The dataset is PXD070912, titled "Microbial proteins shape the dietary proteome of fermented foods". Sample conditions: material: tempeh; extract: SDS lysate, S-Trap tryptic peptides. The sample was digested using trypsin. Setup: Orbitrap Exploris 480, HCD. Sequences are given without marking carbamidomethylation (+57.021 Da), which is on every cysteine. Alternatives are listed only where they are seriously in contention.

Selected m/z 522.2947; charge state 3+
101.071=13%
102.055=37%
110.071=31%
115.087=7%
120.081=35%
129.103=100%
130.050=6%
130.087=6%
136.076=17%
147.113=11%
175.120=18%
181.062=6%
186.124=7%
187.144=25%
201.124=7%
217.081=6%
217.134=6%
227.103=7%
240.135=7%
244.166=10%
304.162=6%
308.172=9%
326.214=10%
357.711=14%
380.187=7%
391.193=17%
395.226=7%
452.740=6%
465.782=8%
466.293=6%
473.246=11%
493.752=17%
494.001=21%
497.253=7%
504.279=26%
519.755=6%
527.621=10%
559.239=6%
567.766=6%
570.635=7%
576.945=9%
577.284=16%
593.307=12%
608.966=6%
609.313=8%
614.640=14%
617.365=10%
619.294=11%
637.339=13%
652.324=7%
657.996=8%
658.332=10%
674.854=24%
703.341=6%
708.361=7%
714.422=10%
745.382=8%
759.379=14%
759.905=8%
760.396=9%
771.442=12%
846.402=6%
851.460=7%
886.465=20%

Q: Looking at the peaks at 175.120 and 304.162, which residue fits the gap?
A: The step is 129.042; glutamate (E) has residue mass 129.043 and matches it.

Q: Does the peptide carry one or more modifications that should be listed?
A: No, there is none to report.

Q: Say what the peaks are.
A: 102.055 is immonium E, 129.103 is b2++, 175.120 is y1, 304.162 is y2, 357.711 is y6++, 391.193 is y3, 504.279 is y4, 617.365 is y5, 714.422 is y6, 771.442 is y7, 851.460 is b8, 886.465 is y8

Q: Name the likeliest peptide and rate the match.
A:
1. KKPEPVDGPLLSER, 0.99

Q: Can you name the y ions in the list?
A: y1, y2, y3, y4, y5, y6, y7 and y8.

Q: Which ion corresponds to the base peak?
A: It is b2++ at m/z 129.103: the first 2 residues (KK), charge 2+.